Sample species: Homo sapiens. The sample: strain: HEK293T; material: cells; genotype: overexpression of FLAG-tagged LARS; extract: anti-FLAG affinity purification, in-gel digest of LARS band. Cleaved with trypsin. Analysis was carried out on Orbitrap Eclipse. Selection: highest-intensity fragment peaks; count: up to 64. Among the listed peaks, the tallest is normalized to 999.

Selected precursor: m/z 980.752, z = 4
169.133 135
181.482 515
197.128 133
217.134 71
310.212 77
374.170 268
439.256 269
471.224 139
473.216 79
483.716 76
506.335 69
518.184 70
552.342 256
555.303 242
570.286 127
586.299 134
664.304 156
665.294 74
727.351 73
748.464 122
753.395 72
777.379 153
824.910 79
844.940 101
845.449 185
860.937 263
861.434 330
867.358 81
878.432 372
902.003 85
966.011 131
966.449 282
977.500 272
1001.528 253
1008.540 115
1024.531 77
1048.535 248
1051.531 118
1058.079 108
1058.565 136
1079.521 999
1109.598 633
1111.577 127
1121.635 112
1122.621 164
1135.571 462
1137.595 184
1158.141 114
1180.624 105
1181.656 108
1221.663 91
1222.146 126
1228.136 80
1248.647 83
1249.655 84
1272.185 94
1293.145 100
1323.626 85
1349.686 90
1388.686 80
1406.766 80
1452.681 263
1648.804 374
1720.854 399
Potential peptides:
- YGIRDDM[Oxidation]VLPFEPVPVIEIPGFGNLSAVTIC[Carbamidomethyl]DELK, probability 90%
Modifications: oxidation on M7 and carbamidomethylation on C31 | Matched intensity: 59% | Bond coverage: 14 of 34 | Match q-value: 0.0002 | Protein's organism: Homo sapiens | Precursor neutral mass: 3918.979 Da
Assignments:
mz,ion
664.30,y5
777.38,y6
878.43,y7
977.50,y8
1048.54,y9
1135.57,y10
1248.65,y11
1720.85,y16
860.94,y16++
867.36,b7
966.45,b8
483.72,b8++
1079.52,b9
1323.63,b11
1452.68,b12
1648.80,b14
824.91,b14++
1388.69,b12-CH4SO
1051.53,a9
169.13,internal PV-CO
197.13,internal PV
310.21,internal VLP
374.17,internal PFE
439.26,internal PVIE
471.22,internal PFEP
473.22,internal PGFGN
506.34,internal PVPVI
552.34,internal PVIEI
586.30,internal PGFGNL
861.43,y16++ M+1
1249.66,y11 M+1